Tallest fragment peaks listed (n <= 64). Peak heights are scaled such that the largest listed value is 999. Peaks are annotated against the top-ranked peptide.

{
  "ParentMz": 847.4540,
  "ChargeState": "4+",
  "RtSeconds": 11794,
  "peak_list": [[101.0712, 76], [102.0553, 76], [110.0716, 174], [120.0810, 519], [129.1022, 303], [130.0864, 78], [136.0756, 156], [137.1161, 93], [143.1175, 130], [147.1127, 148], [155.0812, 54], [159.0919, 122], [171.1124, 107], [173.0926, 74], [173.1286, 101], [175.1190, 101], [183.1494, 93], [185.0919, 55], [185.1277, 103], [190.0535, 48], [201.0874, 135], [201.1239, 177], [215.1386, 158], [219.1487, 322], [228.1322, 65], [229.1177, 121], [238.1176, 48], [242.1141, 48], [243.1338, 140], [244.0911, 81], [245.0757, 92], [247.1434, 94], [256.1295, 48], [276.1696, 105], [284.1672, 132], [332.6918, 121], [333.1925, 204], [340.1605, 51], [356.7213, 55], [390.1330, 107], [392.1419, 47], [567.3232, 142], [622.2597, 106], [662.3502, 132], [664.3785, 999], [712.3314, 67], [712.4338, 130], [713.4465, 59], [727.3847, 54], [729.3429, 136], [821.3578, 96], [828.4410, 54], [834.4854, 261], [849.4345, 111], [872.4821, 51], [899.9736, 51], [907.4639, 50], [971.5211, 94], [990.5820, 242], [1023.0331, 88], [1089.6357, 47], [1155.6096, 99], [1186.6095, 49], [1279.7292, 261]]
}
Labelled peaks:
mz,ion
101.0712,Q immonium
102.0553,E immonium
175.1190,y1
215.1386,a2
228.1322,internal GLG
238.1176,internal PTG-H2O
243.1338,b2
256.1295,internal PTG
284.1672,y5²⁺
332.6918,y6²⁺
567.3232,y5
664.3785,y6
729.3429,b7
834.4854,y8
990.5820,y10
1089.6357,y11
Rank 1: LEDQAATPTGLGSLTPSAAGSTASLVGVGLPPPTPR (uncertain, 60%)
Neutral mass: 3385.787 Da

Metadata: The analysed material came from Homo sapiens. The sample was digested using trypsin. Fragmentation type: HCD.